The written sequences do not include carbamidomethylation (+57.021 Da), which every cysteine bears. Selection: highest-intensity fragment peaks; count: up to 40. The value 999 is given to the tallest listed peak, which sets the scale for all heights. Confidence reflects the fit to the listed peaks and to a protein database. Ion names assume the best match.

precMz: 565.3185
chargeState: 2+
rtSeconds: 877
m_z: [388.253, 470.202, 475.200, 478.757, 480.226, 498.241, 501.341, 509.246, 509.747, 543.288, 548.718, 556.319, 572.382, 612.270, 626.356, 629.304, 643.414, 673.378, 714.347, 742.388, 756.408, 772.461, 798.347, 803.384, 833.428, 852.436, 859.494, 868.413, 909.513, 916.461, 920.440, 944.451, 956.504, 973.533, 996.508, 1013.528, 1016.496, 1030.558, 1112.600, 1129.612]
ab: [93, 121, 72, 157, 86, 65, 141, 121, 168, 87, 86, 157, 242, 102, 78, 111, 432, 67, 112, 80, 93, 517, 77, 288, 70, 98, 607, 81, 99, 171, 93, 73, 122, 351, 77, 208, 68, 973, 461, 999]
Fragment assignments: 388.25 [y3], 478.76 [y9-NH3^2], 501.34 [y4], 556.32 [prec-H2O^2], 572.38 [y5], 612.27 [b7-NH3], 643.41 [y6], 772.46 [y7], 859.49 [y8], 956.50 [y9-NH3], 973.53 [y9], 1013.53 [y10-NH3], 1030.56 [y10]
Proposed sequence: VGNSEAALLQK
Confidence in the match: 99%
Mods: none | Mass error: +7.6 ppm | Matched intensity: 51% | Cleavages seen: 8 of 10 | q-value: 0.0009

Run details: The sample comes from Phytophthora nicotianae. Sample conditions: material: zoospore flagella membrane fraction; time: zoospore stage; medium: V8 liquid medium, then 2% water agar for 7 days, zoospores released in water; extract: membrane-enriched (Mem-PER), SDS-PAGE gel band in-gel tryptic digest. Peptides were produced with trypsin as the protease. Mass spectrometer used: timsTOF Pro.